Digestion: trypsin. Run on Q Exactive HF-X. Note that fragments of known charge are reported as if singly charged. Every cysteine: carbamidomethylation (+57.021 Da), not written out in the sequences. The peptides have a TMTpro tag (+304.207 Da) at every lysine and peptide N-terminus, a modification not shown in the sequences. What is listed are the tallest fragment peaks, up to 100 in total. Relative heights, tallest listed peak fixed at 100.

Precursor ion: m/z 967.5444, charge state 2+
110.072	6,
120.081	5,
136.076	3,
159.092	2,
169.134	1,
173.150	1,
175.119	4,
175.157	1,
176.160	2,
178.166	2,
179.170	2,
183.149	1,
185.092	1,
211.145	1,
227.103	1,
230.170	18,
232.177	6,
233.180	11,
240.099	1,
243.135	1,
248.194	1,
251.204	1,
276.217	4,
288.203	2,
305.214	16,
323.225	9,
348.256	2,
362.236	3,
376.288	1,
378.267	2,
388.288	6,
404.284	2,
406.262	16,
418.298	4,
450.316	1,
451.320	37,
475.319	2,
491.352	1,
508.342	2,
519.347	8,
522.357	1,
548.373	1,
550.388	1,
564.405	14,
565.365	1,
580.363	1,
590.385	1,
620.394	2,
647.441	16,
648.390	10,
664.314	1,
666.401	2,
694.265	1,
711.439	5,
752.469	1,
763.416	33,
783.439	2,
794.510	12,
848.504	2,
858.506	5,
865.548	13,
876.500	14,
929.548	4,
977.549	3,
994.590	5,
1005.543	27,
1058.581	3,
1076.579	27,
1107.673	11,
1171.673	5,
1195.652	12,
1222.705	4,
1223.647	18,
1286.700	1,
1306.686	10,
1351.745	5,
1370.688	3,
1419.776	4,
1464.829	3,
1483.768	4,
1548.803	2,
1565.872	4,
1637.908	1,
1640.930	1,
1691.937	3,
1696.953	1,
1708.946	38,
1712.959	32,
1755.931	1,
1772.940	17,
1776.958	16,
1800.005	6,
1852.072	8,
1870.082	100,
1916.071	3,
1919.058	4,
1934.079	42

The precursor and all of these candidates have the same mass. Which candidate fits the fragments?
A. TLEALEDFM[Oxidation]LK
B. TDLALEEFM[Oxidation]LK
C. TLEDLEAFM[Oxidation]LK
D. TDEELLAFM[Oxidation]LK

It's C: TLEDLEAFM[Oxidation]LK. Matched b and y ions: 12 for A, 9 for B, 18 for C and 11 for D.

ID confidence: 0.99
Ions assigned:
1934.079  precursor
451.320  y1
763.416  b4
1076.579  b7
1005.543  b6
1223.647  b8
406.262  b1
305.214  whole tag
647.441  y3-64
564.405  y2
876.500  b5
865.548  y5-64
794.510  y4-64
1195.652  a8
1107.673  y7-64
648.390  b3
1306.686  b9-64
519.347  b2
994.590  y6-64
120.081  imm. F
1351.745  y9-64
858.506  y4
1171.673  y7
711.439  y3
929.548  y5
1483.768  b10
1419.776  b10-64
1222.705  y8-64
1370.688  b9
1464.829  y10-64
1058.581  y6
977.549  a6
378.267  a1
620.394  a3
848.504  a5
1286.700  y8
491.352  a2